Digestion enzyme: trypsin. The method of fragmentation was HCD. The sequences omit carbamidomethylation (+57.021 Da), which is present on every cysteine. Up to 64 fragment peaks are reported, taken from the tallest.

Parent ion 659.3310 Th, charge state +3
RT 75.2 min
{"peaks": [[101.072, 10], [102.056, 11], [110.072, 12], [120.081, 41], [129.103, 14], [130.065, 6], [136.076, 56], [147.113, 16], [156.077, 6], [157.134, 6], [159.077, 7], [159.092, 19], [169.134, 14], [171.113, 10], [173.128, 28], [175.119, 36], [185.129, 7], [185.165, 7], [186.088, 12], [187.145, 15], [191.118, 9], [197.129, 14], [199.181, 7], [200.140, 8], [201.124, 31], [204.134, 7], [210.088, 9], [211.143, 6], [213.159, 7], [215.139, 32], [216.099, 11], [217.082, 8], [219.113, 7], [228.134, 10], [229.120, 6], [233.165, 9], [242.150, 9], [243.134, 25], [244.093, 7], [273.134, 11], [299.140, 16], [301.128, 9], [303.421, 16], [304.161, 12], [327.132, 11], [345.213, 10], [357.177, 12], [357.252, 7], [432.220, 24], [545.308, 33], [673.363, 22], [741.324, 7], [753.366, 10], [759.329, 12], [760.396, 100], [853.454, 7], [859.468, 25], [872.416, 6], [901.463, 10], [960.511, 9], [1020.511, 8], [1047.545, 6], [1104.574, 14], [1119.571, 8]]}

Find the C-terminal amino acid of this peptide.
Arginine, i.e. R.

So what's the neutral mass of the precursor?
1974.971 Da, found by subtracting 1.00728 from the m/z and multiplying the difference by 3.

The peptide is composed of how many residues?
A total of 17 residues.

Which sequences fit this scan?
LENWDTLGSTVSQLQER [very high, 99%]

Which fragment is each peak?
175.12 y1; 304.16 y2; 432.22 y3; 545.31 y4; 673.36 y5; 760.40 y6; 859.47 y7; 960.51 y8; 1047.55 y9; 1104.57 y10; 243.13 b2; 357.18 b3; 759.33 b6; 872.42 b7; 741.32 b6-H2O; 215.14 a2; 171.11 int(LG); 173.13 int(TV-CO); 201.12 int(TV); 216.10 int(SQ); 217.08 int(DT); 242.15 int(QL); 244.09 int(EN); 273.13 int(NW-CO); 301.13 int(NW); 101.07 Q immonium; 102.06 E immonium; 159.09 W immonium

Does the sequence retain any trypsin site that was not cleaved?
None were missed.

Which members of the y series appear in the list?
y1, y2, y3, y4, y5, y6, y7, y8, y9 and y10.